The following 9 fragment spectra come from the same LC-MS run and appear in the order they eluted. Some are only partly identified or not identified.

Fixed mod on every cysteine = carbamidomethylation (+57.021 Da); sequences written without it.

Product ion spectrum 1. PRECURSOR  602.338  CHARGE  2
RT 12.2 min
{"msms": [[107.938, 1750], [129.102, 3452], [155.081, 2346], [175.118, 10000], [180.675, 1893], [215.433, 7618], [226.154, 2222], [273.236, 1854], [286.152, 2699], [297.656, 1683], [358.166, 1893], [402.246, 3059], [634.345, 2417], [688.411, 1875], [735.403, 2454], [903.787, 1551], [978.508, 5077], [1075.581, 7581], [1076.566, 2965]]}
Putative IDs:
* KPGSVTTTSAVR: 90%
Fragment matches:
  175.118 y1
  634.345 y6
  735.403 y7
  978.508 y10
  1075.581 y11
  226.154 b2
  155.081 int(PG)

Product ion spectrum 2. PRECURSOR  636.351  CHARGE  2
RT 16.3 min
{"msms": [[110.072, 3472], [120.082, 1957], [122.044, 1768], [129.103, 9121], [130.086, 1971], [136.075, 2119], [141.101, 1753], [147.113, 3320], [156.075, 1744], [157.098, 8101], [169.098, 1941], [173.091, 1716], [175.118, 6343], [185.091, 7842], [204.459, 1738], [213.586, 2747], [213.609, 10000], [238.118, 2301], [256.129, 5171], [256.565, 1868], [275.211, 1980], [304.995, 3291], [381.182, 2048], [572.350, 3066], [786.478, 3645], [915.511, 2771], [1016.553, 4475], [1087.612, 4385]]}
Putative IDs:
* SPATEGNLNLKK: 99%
Fragment matches:
  147.113 y1
  275.211 y2
  786.478 y7
  915.511 y8
  1087.612 y10
  185.091 b2
  256.129 b3
  129.103 y1-H2O
  130.086 y1-NH3
  238.118 b3-H2O
  157.098 a2
  141.101 int(PA-CO)
  169.098 int(PA)
  173.091 int(AT)

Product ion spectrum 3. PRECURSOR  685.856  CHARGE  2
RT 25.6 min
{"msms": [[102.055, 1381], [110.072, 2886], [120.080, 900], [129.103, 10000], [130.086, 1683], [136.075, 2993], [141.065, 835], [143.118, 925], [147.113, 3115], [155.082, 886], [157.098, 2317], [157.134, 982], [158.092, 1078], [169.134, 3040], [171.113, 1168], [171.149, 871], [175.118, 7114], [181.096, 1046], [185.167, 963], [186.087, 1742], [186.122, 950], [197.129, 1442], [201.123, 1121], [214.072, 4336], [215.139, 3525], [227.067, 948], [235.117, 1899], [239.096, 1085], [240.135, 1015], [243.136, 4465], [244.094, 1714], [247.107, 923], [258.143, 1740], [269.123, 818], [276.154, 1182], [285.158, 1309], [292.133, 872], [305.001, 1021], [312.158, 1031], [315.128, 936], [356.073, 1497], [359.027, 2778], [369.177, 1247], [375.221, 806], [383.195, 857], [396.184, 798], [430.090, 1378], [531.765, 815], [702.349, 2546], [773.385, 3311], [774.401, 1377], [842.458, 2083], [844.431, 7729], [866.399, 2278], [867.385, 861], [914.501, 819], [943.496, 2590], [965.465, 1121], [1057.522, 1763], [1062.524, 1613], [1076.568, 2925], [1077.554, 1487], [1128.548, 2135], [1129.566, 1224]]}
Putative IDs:
* LEANVAANGLQDR: 99%
Fragment matches:
  175.118 y1
  702.349 y6
  773.385 y7
  844.431 y8
  943.496 y9
  1057.522 y10
  243.136 b2
  158.092 y1-NH3
  215.139 a2
  315.128 int(EAN)
  102.055 immonium E

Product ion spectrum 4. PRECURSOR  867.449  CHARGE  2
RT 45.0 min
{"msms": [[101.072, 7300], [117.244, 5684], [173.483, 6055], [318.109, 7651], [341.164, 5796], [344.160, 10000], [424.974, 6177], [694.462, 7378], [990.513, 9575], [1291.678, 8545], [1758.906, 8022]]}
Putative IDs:
* TNQVSTILASDGSEIAK: 60%
Fragment matches:
  990.513 y10
  1291.678 y13
  344.160 b3
  101.072 immonium Q

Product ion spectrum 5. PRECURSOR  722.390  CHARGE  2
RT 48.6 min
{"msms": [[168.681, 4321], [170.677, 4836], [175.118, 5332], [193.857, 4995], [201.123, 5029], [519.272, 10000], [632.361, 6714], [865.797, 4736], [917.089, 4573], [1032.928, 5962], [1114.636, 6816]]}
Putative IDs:
* LSGGQQQLLCLAR: 90%
Fragment matches:
  175.118 y1
  519.272 y4
  632.361 y5
  201.123 b2

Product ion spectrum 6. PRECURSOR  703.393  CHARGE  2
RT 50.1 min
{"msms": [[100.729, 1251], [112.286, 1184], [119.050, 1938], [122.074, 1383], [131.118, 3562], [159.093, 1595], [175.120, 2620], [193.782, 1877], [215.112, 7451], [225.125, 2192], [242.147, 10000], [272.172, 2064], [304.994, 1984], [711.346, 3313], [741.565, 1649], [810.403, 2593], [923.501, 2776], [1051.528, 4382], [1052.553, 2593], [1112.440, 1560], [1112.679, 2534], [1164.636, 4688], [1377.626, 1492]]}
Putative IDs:
* LQLGALVTGNTYR: 90%
Fragment matches:
  175.120 y1
  711.346 y6
  810.403 y7
  923.501 y8
  1164.636 y11
  242.147 b2
  225.125 b2-NH3

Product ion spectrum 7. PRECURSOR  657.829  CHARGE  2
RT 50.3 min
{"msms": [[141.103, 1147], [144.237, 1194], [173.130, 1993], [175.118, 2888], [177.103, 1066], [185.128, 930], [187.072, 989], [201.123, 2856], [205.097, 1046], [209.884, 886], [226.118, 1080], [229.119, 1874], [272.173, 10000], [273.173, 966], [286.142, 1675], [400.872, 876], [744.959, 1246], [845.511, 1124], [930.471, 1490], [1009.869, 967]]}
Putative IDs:
* DLGVESIDVDPR: 90%
Fragment matches:
  175.118 y1
  272.173 y2
  930.471 y8
  229.119 b2
  286.142 b3
  201.123 a2

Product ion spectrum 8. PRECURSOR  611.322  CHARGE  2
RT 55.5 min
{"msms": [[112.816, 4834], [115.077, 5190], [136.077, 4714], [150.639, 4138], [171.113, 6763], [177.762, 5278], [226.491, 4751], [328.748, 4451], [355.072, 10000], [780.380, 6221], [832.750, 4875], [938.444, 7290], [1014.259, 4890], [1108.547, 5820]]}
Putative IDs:
* IGLGTWQFGSR: 90%
Fragment matches:
  780.380 y6
  938.444 y8
  1108.547 y10
  171.113 b2

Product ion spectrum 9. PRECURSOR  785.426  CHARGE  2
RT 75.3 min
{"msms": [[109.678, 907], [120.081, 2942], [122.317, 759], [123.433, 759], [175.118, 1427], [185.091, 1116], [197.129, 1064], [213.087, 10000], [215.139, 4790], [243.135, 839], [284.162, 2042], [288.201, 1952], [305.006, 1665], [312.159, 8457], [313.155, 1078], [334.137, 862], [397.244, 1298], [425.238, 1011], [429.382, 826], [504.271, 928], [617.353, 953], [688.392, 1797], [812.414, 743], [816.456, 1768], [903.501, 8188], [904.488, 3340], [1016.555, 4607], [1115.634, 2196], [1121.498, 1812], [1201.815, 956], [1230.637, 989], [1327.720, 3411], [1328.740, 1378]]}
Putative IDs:
* EIPDVISQALSELR: 99%
Fragment matches:
  175.118 y1
  288.201 y2
  504.271 y4
  617.353 y5
  688.392 y6
  816.456 y7
  903.501 y8
  1016.555 y9
  1115.634 y10
  1230.637 y11
  1327.720 y12
  243.135 b2
  215.139 a2
  185.091 int(PD-CO)
  213.087 int(PD)
  425.238 int(IPDV)

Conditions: Sampled organism(s): Mycobacterium tuberculosis. Sample details: material: cells; medium: Middlebrook 7H9 with OADC; extract: whole-cell lysate, in-gel trypsin digest. Protease: trypsin. MS used: Q Exactive.